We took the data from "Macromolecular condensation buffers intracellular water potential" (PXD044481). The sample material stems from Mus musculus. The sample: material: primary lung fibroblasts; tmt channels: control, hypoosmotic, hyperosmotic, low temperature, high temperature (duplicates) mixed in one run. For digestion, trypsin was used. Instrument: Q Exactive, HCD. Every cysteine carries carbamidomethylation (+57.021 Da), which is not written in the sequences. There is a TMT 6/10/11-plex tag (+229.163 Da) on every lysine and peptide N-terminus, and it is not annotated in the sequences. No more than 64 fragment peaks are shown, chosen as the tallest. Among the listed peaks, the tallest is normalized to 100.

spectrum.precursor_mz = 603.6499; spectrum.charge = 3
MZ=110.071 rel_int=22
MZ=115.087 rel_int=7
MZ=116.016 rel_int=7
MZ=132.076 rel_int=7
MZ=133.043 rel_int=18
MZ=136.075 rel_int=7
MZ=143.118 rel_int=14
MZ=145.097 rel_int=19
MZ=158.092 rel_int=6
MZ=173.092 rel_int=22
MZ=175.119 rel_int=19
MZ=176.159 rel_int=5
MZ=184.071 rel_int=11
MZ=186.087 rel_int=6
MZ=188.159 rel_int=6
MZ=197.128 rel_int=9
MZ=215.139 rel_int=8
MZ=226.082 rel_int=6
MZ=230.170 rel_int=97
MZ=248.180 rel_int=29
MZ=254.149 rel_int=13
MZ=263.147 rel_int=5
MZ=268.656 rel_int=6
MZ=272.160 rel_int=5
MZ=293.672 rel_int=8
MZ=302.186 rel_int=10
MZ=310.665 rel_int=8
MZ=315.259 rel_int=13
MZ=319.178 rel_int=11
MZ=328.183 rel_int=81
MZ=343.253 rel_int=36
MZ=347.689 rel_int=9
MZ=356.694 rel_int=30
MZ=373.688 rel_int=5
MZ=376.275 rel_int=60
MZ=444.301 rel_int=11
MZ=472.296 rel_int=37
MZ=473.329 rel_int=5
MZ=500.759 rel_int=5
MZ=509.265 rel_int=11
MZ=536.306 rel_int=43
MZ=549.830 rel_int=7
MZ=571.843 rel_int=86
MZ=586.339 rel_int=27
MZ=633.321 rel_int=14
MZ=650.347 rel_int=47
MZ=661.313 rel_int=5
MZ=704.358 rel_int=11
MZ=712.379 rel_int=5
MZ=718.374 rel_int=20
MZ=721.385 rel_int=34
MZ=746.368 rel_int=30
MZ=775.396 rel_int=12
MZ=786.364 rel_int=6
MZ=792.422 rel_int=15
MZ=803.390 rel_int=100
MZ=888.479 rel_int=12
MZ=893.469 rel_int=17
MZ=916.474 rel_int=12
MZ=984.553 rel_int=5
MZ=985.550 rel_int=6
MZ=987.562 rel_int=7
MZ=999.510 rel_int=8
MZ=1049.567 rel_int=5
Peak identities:
- 376.275: y1
- 536.306: y2
- 268.656: y2++
- 650.347: y3
- 721.385: y4
- 792.422: y5
- 893.469: y6
- 343.253: b1
- 472.296: b2
- 586.339: b3
- 746.368: b4
- 803.390: b5
- 916.474: b6
- 633.321: y3-NH3
- 704.358: y4-NH3
- 775.396: y5-NH3
- 786.364: b5-NH3
- 999.510: b7-H2O
- 315.259: a1
- 444.301: a2
- 718.374: a4
- 888.479: a6
- 145.097: int. TA-CO
- 158.092: int. AN-CO
- 173.092: int. TA
- 186.087: int. AN
- 197.128: int. IT-H2O
- 215.139: int. IT
- 254.149: int. GIT-H2O
- 272.160: int. GIT
- 133.043: imm C(cam)
- 230.170: whole tag
Matches:
#1 LENCGITAANCK 99%
PTMs: only the fixed ones; Bonds covered: 11 of 11; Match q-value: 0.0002; Source protein: Ribonuclease inhibitor (Rnh1, Q91VI7); Measured neutral mass: 1807.928 Da; Residues the ladder does not order: none